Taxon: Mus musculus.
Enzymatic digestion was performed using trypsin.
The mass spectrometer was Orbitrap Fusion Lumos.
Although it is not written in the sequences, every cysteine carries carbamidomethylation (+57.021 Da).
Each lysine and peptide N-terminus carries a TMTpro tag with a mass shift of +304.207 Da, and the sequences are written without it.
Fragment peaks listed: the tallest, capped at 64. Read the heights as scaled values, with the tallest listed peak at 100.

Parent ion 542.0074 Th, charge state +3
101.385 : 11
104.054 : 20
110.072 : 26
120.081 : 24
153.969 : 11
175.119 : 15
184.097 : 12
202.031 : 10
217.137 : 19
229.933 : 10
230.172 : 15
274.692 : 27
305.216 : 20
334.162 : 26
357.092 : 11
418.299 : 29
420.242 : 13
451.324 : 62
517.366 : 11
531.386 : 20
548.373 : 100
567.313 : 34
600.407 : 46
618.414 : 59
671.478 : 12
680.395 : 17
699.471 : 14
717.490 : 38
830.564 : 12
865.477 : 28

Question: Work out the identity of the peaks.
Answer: y1 = 451.324, y2 = 548.373, y2++ = 274.692, b1 = 418.299, b2 = 531.386, b3 = 618.414, b4 = 717.490, b5 = 830.564, b3-H2O = 600.407, b4-H2O = 699.471, imm M = 104.054, whole tag = 305.216

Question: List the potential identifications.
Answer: {"LLSVLMDPK": "99%"}

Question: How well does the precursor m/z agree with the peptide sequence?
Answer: Compared with the calculated m/z (542.0048), the error amounts to +4.8 ppm.

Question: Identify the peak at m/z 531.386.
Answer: The signal at m/z 531.386 corresponds to b2, namely the first 2 residues (LL), charge 1+.